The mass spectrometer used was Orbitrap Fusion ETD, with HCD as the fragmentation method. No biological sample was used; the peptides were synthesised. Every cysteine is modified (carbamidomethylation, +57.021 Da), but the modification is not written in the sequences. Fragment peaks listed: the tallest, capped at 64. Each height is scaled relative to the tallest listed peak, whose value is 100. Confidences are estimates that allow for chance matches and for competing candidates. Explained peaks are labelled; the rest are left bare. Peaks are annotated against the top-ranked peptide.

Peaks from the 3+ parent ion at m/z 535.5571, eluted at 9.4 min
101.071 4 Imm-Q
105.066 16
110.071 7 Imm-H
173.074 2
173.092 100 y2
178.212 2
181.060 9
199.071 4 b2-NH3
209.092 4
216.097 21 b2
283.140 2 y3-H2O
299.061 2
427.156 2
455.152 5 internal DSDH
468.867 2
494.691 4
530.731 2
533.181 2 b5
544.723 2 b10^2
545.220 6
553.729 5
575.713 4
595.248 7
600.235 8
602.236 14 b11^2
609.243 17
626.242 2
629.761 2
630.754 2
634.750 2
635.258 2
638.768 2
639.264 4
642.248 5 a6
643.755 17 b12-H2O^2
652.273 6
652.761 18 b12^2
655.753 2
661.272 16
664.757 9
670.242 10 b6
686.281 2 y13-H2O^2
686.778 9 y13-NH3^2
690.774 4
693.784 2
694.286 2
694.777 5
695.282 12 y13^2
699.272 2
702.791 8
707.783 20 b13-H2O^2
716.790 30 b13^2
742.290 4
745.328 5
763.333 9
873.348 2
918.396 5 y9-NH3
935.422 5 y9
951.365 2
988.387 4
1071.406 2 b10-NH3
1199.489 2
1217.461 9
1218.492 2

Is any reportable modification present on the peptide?
No, none to report.

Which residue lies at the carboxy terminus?
It is glycine (G).

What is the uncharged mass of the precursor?
1603.649 Da, found by subtracting 1.00728 from the m/z and multiplying the difference by 3.

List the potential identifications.
SQDSDHPPSHDTQPG
Chance of being right: 0.99

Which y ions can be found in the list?
y2, y9 and y13.

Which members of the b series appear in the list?
b2, b5, b6, b10, b11, b12 and b13.

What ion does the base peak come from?
The ion observed at m/z 173.092 is y2. It represents the last 2 residues (PG), charge 1+.

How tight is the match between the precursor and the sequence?
The error is -0.3 ppm, given a calculated m/z of 535.5572.